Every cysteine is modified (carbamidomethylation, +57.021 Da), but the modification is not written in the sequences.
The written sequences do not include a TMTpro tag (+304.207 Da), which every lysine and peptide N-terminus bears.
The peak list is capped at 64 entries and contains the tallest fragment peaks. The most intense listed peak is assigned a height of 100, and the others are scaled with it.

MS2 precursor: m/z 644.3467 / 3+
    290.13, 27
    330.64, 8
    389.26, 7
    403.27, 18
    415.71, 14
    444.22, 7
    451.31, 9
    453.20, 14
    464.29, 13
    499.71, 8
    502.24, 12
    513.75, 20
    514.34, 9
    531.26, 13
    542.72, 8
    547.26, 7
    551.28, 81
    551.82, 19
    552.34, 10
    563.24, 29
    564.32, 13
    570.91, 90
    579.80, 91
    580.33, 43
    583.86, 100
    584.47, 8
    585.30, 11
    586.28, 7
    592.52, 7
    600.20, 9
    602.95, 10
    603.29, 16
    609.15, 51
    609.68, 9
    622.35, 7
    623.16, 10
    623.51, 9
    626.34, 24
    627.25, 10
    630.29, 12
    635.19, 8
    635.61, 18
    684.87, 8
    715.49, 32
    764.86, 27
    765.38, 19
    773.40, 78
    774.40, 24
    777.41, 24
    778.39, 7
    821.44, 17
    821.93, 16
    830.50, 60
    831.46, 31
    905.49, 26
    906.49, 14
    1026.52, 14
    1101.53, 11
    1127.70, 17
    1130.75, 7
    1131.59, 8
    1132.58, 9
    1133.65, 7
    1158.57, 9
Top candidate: EEPLGPVQQM[+15.9949]VLDR - almost certain, 99%
Modifications: oxidation on M10 | Share of listed intensity explained: 58% | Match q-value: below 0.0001 | From protein: Oxidoreductase (KY5_6677, A0A291QJS7) | Taxon: Streptomyces formicae | Measured neutral mass: 1930.018 Da | Residues the ladder does not order: E1-E2, P3-L4, P6-V7, Q9-M10, D13-R14
Fragment assignments:
| m/z | ion |
|---|---|
| 290.13 | y2 |
| 389.26 | y6++ |
| 403.27 | y3 |
| 444.22 | y7-H2O++ |
| 453.20 | y7++ |
| 502.24 | y4 |
| 513.75 | b7++ |
| 551.28 | y9++ |
| 563.24 | b2 |
| 564.32 | b2 isotope |
| 570.91 | y10-H2O++ |
| 579.80 | y10++ |
| 684.87 | y12++ |
| 715.49 | b10++ |
| 764.86 | b11++ |
| 773.40 | b4 |
| 774.40 | b4 isotope |
| 777.41 | y6 |
| 778.39 | y6 isotope |
| 821.44 | b12++ |
| 830.50 | b5 |
| 831.46 | b5 isotope |
| 905.49 | y7 |
| 906.49 | y7 isotope |
| 1026.52 | b7 |
| 1101.53 | y9 |
| 1158.57 | y10 |

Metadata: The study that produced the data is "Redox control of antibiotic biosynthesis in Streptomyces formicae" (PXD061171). The sample material stems from Streptomyces formicae. Conditions of this sample: material: whole-cell biomass; medium: SFM agar; time: 5 days growth. Digestion: trypsin. Peptides were fragmented with CID and the spectra were recorded on Orbitrap Eclipse. The fragment scans are low resolution (about ±0.5 m/z).